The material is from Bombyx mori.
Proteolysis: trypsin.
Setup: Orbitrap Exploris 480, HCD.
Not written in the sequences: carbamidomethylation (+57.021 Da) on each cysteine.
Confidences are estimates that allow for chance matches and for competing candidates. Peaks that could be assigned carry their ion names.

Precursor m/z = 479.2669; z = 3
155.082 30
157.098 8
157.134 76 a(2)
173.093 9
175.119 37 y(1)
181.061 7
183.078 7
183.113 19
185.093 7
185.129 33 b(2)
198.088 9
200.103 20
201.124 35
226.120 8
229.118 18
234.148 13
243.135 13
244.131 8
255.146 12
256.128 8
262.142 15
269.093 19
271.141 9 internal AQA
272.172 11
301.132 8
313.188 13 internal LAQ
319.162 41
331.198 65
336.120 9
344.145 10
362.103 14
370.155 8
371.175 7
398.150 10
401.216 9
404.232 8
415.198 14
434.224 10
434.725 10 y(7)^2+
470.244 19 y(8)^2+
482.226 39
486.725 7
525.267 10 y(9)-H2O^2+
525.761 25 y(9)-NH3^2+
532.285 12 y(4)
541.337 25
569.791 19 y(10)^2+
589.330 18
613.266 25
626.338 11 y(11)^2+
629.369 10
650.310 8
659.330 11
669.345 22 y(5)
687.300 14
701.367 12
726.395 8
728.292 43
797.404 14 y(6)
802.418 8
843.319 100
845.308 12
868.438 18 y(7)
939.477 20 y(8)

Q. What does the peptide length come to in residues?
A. Peptide length = 13 residues.

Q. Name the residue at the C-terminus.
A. Arginine, i.e. R.

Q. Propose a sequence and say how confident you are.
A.
1. ALLAQAAQHQTQR (highly likely)
Apparently also in the isolation window: IDDMYGDK (2+), giving b(2) = 229.118 | y(2) = 262.142 | y(3) = 319.162 | b(3) = 344.145 | y(4) = 482.226 | y(5) = 613.266 | y(6) = 728.292 | y(7) = 843.319